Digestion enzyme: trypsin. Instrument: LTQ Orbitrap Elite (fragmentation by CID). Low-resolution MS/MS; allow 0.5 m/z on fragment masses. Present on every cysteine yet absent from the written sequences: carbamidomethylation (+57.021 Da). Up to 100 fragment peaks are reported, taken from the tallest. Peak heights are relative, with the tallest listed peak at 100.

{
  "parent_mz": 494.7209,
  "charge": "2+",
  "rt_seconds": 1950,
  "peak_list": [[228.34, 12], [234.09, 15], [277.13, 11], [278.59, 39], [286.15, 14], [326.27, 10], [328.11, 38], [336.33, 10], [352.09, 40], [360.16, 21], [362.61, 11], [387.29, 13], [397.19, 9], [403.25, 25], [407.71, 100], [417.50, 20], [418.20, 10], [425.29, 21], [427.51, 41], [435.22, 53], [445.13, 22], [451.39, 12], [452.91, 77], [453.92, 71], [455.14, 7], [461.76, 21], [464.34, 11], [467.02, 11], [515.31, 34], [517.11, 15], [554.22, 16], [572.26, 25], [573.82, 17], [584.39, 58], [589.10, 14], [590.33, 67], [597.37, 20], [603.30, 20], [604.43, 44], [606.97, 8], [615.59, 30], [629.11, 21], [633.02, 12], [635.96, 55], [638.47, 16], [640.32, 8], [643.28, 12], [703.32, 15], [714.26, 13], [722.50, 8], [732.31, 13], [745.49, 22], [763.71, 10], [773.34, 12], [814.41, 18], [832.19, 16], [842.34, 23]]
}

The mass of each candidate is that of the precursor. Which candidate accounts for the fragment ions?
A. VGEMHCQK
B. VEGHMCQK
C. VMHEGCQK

A fits best. For the b and y ions, the match counts are 12 for A, 9 for B and 6 for C.

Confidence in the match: 99%
Peak labels: 435.22 is y3, 572.26 is y4, 703.32 is y5, 352.09 is y5++, 832.19 is y6, 286.15 is b3, 554.22 is b5, 714.26 is b6, 842.34 is b7, 418.20 is y3-NH3